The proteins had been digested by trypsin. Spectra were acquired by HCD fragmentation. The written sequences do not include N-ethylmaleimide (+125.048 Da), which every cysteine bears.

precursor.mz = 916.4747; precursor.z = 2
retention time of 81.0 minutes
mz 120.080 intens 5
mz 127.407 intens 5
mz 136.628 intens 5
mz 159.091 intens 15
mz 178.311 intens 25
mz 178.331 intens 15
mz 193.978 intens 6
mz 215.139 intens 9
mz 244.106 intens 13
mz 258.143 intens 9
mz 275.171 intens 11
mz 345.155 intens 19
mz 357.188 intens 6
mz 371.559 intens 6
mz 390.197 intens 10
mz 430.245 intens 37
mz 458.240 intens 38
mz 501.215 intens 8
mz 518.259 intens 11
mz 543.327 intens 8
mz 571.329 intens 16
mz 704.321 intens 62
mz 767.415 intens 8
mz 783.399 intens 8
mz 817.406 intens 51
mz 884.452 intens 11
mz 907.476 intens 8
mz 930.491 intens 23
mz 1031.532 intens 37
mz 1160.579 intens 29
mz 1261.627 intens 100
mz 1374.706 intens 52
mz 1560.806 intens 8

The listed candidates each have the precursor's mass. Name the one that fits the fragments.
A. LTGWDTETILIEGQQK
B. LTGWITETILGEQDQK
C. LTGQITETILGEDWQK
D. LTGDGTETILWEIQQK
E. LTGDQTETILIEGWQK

(B)
Per candidate, the matched b and y ions number 5 for A, 14 for B, 3 for C, 3 for D and 3 for E.

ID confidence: near certain
Assigned peaks: 1261.627 [y11+], 704.321 [y6+], 1374.706 [y12+], 817.406 [y7+], 458.240 [b4+], 1031.532 [y9+], 430.245 [a4+], 1160.579 [y10+], 930.491 [y8+], 345.155 [int TGW], 571.329 [b5+], 159.091 [imm(W)], 244.106 [int GW], 884.452 [b8-H2O+], 518.259 [y4+], 275.171 [y2+], 390.197 [y3+], 258.143 [y2-NH3+], 215.139 [b2+], 543.327 [a5+], 783.399 [b7-H2O+], 907.476 [prec-H2O++], 1560.806 [y13+]